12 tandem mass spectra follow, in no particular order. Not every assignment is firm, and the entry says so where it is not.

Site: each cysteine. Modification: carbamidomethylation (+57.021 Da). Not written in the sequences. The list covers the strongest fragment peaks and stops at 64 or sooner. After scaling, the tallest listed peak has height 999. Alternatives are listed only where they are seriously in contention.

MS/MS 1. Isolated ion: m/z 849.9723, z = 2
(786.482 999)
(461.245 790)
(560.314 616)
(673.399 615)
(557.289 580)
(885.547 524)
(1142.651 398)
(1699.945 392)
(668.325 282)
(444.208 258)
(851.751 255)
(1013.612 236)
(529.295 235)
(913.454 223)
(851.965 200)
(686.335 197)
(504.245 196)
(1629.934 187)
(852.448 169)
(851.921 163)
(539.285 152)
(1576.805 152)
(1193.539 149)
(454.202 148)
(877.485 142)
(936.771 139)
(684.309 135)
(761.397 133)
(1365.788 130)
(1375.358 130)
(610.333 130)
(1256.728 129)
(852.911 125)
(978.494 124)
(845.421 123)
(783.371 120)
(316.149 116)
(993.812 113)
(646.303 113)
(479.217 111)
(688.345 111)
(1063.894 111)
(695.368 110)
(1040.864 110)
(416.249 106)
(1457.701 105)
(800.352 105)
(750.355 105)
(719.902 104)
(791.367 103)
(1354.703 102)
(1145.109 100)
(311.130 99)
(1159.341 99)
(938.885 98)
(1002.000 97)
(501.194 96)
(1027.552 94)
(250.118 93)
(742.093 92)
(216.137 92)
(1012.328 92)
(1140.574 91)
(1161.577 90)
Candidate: SLDQIEQVILVGGATR
Est. probability: 0.99
Precursor error: -0.7 ppm | Bond coverage: 9 of 15 | From protein: Hypoxia up-regulated protein 1 (Hyou1, Q9JKR6) | Taxon: Mus musculus | Peptide ends: one end was not made by the enzyme
Fragment annotation: 316.149 [b3+]; 444.208 [b4+]; 461.245 [y5+]; 529.295 [a5+]; 539.285 [b5-H2O+]; 557.289 [b5+]; 560.314 [y6+]; 668.325 [b6-H2O+]; 673.399 [y7+]; 686.335 [b6+]; 786.482 [y8+]; 885.547 [y9+]; 913.454 [b8+]; 1013.612 [y10+]; 1142.651 [y11+]; 1365.788 [y13-H2O+]

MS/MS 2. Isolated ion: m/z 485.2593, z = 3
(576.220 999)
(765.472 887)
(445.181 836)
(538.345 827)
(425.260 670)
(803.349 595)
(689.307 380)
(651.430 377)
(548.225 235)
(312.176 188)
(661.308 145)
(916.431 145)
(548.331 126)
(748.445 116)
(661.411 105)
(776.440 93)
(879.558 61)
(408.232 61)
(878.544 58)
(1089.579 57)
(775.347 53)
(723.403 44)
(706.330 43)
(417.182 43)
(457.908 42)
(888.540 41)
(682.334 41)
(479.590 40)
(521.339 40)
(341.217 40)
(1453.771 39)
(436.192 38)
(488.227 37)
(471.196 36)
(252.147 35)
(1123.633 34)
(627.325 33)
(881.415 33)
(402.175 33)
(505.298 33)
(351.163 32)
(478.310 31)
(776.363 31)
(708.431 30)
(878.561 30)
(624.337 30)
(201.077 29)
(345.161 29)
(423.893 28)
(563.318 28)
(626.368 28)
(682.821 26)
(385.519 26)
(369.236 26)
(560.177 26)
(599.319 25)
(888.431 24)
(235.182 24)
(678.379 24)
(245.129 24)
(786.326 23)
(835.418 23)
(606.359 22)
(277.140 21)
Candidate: not identified

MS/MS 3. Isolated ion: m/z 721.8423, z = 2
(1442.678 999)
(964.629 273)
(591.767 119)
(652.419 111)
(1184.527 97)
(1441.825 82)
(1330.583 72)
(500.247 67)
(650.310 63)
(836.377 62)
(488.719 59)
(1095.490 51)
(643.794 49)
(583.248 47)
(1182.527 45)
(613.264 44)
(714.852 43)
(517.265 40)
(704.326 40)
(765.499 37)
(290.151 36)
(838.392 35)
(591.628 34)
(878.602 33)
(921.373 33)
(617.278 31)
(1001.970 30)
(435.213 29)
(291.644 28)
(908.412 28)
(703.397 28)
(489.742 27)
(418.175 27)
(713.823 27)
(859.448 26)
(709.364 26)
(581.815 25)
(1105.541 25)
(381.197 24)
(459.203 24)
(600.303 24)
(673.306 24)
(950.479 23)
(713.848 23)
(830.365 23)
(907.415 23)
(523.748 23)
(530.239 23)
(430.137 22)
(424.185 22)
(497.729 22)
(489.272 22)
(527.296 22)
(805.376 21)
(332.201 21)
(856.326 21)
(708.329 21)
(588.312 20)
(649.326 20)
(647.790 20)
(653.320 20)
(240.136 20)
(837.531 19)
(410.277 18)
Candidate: LFSTSAEGHNHSR
Est. probability: 0.90
Precursor error: +0.1 ppm | Bond coverage: 6 of 12 | From protein: Gem-associated protein 5 (Gemin5, Q8BX17) | Taxon: Mus musculus | Peptide ends: one end was not made by the enzyme
Fragment annotation: 381.197 [y3-H2O+]; 488.719 [y9-H2O++]; 497.729 [y9++]; 583.248 [y11-NH3++]; 591.767 [y11++]; 650.310 [y5+]; 836.377 [y7+]; 907.415 [y8+]; 1095.490 [y10+]; 1182.527 [y11+]; 1442.678 [precursor+]

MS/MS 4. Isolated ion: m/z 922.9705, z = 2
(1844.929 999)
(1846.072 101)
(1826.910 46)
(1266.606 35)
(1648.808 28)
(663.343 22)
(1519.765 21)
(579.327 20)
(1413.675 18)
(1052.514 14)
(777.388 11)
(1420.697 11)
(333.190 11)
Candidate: PVEVTHNFQVDFVWK
Est. probability: 0.90
Precursor error: +0.4 ppm | Bond coverage: 9 of 14 | From protein: Regulator of nonsense transcripts 1 (Upf1, Q9EPU0) | Taxon: Mus musculus | Peptide ends: one end was not made by the enzyme
Fragment annotation: 333.190 [y2+]; 579.327 [y4+]; 663.343 [b6+]; 777.388 [b7+]; 1052.514 [b9+]; 1266.606 [b11+]; 1413.675 [b12+]; 1420.697 [y11+]; 1519.765 [y12+]; 1648.808 [y13+]; 1844.929 [precursor+]

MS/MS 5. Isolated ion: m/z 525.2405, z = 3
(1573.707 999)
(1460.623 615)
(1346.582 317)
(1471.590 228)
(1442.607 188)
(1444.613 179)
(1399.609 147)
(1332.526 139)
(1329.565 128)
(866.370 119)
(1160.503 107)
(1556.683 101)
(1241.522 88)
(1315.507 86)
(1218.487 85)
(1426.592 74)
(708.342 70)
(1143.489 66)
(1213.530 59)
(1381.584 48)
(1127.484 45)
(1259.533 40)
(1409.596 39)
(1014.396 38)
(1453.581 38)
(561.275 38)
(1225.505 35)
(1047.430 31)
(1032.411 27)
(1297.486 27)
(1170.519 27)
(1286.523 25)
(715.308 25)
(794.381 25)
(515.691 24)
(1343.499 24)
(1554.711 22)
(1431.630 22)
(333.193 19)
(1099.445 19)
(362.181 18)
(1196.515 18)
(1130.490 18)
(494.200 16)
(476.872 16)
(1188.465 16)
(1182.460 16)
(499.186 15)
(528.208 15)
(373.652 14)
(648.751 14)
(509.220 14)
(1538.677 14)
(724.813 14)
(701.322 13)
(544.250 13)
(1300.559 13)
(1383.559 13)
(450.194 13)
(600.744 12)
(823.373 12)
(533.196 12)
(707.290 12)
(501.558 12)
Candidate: LNWLSVDFNNWK plus a calcium ion in place of two protons (+37.947 Da), site not determined
Est. probability: 0.90
From protein: Prostaglandin E synthase 3 (Ptges3, Q9R0Q7) | Taxon: Mus musculus
Fragment annotation: 333.193 [y2+]; 544.250 [y4-NH3+]; 561.275 [y4+]; 708.342 [y5+]; 866.370 [b7+]; 1047.430 [y8+]; 1127.484 [b9+]; 1143.489 [y9-NH3+]; 1160.503 [y9+]; 1213.530 [a10+]; 1241.522 [b10+]; 1329.565 [y10-NH3+]; 1346.582 [y10+]; 1409.596 [b11-H2O+]; 1442.607 [y11-H2O+]; 1460.623 [y11+]; 1573.707 [precursor+]

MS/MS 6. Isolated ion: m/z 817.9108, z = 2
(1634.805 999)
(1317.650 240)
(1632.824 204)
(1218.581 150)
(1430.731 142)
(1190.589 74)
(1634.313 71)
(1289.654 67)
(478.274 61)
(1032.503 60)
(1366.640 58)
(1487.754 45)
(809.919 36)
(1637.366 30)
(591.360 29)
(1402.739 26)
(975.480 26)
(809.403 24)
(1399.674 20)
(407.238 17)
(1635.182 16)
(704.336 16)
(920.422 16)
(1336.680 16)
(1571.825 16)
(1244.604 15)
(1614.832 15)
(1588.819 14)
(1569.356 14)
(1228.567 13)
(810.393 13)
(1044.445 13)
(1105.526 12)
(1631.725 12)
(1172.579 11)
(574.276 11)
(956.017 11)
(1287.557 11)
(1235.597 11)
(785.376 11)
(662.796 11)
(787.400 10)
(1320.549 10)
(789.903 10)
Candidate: LGVHALSCHGWVLGE
Est. probability: 0.99
Precursor error: +2.2 ppm | Bond coverage: 9 of 14 | From protein: L-lactate dehydrogenase A chain (Ldha, P06151) | Taxon: Mus musculus | Peptide ends: one end was not made by the enzyme
Fragment annotation: 407.238 [b4+]; 478.274 [b5+]; 591.360 [b6+]; 975.480 [b9+]; 1032.503 [b10+]; 1044.445 [y9+]; 1190.589 [a11+]; 1218.581 [b11+]; 1228.567 [y11+]; 1289.654 [a12+]; 1317.650 [b12+]; 1402.739 [a13+]; 1430.731 [b13+]; 1487.754 [b14+]; 1634.805 [precursor+]

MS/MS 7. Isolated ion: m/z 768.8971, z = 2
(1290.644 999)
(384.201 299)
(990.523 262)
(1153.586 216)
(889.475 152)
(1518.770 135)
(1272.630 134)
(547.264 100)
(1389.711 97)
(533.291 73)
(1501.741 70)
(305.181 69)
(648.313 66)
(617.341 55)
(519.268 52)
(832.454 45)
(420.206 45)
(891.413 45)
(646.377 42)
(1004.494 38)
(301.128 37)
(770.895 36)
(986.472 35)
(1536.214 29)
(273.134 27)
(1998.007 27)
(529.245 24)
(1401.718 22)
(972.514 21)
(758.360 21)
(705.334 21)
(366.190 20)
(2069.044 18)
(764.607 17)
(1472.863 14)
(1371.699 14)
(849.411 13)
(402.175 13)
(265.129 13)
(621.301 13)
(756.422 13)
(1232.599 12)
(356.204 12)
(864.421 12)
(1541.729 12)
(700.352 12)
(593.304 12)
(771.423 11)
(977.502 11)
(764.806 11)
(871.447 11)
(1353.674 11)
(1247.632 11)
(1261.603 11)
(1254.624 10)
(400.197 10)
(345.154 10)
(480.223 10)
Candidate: FVHYTGWLLDGTK
Est. probability: 0.99
Precursor error: +1.5 ppm | Bond coverage: 10 of 12 | From protein: Peptidyl-prolyl cis-trans isomerase FKBP4 (Fkbp4, P30416) | Taxon: Mus musculus | Peptide ends: one end was not made by the enzyme
Fragment annotation: 273.134 [HY-CO internal]; 301.128 [HY internal]; 305.181 [y3+]; 345.154 [TGW internal]; 356.204 [a3+]; 366.190 [b3-H2O+]; 384.201 [b3+]; 400.197 [VHY internal]; 402.175 [HYT internal]; 420.206 [y4+]; 519.268 [a4+]; 533.291 [y5+]; 547.264 [b4+]; 646.377 [y6+]; 648.313 [b5+]; 705.334 [b6+]; 832.454 [y7+]; 889.475 [y8+]; 891.413 [b7+]; 972.514 [y9-H2O+]; 990.523 [y9+]; 1004.494 [b8+]; 1153.586 [y10+]; 1232.599 [b10+]; 1272.630 [y11-H2O+]; 1290.644 [y11+]; 1371.699 [y12-H2O+]; 1389.711 [y12+]

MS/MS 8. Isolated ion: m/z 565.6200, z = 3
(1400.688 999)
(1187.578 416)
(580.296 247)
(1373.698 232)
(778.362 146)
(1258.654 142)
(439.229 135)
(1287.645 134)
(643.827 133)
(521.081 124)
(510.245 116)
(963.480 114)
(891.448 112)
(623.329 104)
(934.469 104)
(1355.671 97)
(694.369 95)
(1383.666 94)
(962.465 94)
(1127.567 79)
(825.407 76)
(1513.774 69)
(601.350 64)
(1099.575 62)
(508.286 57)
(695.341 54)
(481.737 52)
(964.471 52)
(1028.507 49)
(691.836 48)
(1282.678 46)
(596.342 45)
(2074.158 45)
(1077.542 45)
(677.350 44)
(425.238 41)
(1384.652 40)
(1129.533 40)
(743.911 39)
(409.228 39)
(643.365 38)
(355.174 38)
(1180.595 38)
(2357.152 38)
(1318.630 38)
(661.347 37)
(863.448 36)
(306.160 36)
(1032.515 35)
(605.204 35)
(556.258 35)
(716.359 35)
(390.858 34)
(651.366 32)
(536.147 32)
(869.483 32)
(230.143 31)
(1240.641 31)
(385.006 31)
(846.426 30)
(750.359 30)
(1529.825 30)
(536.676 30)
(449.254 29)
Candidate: WSVHIAMHPQVNIY
Est. probability: 0.99
Precursor error: -1.0 ppm | Bond coverage: 9 of 13 | From protein: Fascin (Fscn1, Q61553) | Taxon: Mus musculus | Peptide ends: one end was not made by the enzyme
Fragment annotation: 355.174 [b3-H2O+]; 439.229 [PQVN internal]; 481.737 [b8++]; 510.245 [b4+]; 623.329 [b5+]; 643.827 [b11++]; 691.836 [b12-H2O++]; 694.369 [b6+]; 716.359 [y6-NH3+]; 825.407 [b7+]; 934.469 [a8+]; 962.465 [b8+]; 1187.578 [b10+]; 1383.666 [b12-NH3+]; 1400.688 [b12+]; 1513.774 [b13+]

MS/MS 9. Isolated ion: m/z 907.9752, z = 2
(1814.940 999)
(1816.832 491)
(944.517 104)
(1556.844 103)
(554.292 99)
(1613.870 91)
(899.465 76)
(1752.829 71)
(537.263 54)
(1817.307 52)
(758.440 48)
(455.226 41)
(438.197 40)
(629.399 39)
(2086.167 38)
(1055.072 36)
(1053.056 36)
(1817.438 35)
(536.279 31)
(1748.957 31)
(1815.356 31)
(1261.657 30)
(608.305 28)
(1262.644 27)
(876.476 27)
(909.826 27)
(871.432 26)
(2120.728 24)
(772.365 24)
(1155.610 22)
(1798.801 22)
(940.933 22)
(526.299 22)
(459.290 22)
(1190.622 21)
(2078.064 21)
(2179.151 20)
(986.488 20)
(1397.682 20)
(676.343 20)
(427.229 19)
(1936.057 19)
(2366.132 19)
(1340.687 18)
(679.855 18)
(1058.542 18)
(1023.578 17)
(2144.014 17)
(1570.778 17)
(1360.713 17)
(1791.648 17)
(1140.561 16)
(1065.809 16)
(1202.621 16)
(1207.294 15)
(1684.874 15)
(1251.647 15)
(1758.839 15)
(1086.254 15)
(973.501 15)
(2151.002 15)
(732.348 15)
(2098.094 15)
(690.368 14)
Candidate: NSGPVVAM[+15.9949]VWEGLNVVK
Est. probability: 0.99
Precursor error: -2.1 ppm | Bond coverage: 10 of 16 | Peptide ends: one end was not made by the enzyme
Fragment annotation: 427.229 [a5+]; 438.197 [b5-NH3+]; 455.226 [b5+]; 459.290 [y4+]; 526.299 [a6+]; 536.279 [b6-H2O+]; 537.263 [b6-NH3+]; 554.292 [b6+]; 608.305 [b7-NH3+]; 629.399 [y6+]; 758.440 [y7+]; 772.365 [b8+]; 871.432 [b9+]; 899.465 [precursor-NH3++]; 944.517 [y8+]; 1190.622 [y10+]; 1261.657 [y11+]; 1556.844 [y14+]; 1613.870 [y15+]; 1814.940 [precursor+]

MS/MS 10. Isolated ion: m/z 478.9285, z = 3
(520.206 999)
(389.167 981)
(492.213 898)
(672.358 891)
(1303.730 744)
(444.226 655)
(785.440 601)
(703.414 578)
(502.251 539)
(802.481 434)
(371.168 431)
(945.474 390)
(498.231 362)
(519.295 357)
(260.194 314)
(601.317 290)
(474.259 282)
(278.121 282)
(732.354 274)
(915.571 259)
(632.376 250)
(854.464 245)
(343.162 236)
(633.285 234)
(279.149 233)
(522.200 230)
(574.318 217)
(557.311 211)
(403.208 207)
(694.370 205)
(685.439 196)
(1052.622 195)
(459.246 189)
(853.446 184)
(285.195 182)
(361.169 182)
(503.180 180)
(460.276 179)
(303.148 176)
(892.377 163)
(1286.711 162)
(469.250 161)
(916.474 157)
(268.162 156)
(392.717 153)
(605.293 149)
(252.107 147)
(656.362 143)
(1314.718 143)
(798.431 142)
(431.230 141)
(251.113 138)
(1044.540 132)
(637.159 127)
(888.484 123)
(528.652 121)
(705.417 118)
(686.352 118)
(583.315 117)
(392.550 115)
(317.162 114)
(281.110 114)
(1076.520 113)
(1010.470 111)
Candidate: MGGHHIVALCVLK
Est. probability: 0.99
Precursor error: +0.1 ppm | Bond coverage: 9 of 12 | From protein: Hypoxanthine-guanine phosphoribosyltransferase (Hprt1, P00493) | Taxon: Mus musculus | Peptide ends: one end was not made by the enzyme
Fragment annotation: 252.107 [GGH internal]; 260.194 [y2+]; 389.167 [GGHH internal]; 444.226 [VALC internal]; 492.213 [a5+]; 519.295 [y4+]; 520.206 [b5+]; 605.293 [a6+]; 632.376 [y5+]; 633.285 [b6+]; 703.414 [y6+]; 732.354 [b7+]; 785.440 [y7-NH3+]; 802.481 [y7+]; 888.484 [a9+]; 915.571 [y8+]; 916.474 [b9+]; 1052.622 [y9+]; 1076.520 [b10+]; 1286.711 [y12-NH3+]; 1303.730 [y12+]

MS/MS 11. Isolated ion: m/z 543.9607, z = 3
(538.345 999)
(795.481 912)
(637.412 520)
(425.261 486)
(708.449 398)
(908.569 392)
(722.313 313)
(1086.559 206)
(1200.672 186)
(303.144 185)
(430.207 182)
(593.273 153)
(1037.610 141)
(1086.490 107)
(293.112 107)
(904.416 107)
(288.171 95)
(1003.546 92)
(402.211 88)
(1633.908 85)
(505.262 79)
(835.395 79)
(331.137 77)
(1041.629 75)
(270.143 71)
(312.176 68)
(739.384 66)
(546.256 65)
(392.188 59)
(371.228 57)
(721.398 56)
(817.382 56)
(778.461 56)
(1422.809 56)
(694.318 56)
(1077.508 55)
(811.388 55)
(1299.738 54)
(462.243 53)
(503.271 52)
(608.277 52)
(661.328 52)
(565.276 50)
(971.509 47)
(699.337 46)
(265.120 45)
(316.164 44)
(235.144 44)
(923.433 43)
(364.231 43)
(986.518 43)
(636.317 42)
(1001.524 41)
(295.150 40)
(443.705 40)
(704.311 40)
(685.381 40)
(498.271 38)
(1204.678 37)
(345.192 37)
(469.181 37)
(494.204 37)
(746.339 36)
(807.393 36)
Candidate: GGS[-18.0106]FVYELSAVLIHR
Est. probability: 0.85
Precursor error: -4.4 ppm | Bond coverage: 10 of 14 | From protein: Ubiquitin carboxyl-terminal hydrolase 48 (Usp48, Q3V0C5) | Taxon: Mus musculus
Fragment annotation: 265.120 [YE-CO internal]; 293.112 [YE internal]; 295.150 [y2-NH3+]; 303.144 [a4+]; 312.176 [y2+]; 316.164 [S[-18.0106]FV internal]; 331.137 [b4+]; 364.231 [LIH internal]; 371.228 [LSAV internal]; 402.211 [a5+]; 425.261 [y3+]; 430.207 [b5+]; 505.262 [VYEL internal]; 538.345 [y4+]; 565.276 [a6+]; 593.273 [b6+]; 637.412 [y5+]; 694.318 [a7+]; 708.449 [y6+]; 722.313 [b7+]; 778.461 [y7-NH3+]; 795.481 [y7+]; 817.382 [b8-H2O+]; 835.395 [b8+]; 904.416 [b9-H2O+]; 908.569 [y8+]; 1037.610 [y9+]; 1200.672 [y10+]; 1299.738 [y11+]

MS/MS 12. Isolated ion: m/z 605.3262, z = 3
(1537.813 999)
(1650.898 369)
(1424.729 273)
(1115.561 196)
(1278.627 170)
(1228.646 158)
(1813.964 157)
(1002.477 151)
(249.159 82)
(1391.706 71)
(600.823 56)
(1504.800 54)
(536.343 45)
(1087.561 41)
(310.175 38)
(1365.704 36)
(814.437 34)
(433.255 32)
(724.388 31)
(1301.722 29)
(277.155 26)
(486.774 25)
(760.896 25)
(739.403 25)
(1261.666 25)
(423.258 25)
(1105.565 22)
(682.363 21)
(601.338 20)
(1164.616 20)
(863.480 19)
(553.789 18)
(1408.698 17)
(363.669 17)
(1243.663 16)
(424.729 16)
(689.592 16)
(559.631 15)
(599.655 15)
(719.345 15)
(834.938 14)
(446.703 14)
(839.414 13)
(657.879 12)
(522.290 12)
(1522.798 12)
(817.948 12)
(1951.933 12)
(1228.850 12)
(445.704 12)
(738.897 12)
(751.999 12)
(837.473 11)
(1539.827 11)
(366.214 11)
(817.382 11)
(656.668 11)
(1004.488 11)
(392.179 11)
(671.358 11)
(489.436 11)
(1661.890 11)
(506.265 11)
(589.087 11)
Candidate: YLLYRPGHYDILYK
Est. probability: 0.99
Precursor error: +0.3 ppm | Bond coverage: 10 of 13 | From protein: Ubiquitin thioesterase OTUB1 (Otub1, Q7TQI3) | Taxon: Mus musculus | Peptide ends: one end was not made by the enzyme
Fragment annotation: 249.159 [a2+]; 277.155 [b2+]; 310.175 [y2+]; 392.179 [YDI internal]; 423.258 [y3+]; 433.255 [LYR internal]; 536.343 [y4+]; 599.655 [precursor-NH3+++]; 760.896 [y12-NH3++]; 814.437 [y6+]; 863.480 [b7+]; 1087.561 [y9-H2O+]; 1105.565 [y9+]; 1243.663 [y10-H2O+]; 1261.666 [y10+]; 1278.627 [b10+]; 1391.706 [b11+]; 1424.729 [y11+]; 1504.800 [b12+]; 1537.813 [y12+]; 1650.898 [y13+]; 1813.964 [precursor+]

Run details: The sample material stems from Mus musculus. enzyme=trypsin. Measurements were performed with timsTOF Pro as the instrument. Charge deconvolution was applied to those fragments whose charge was readable.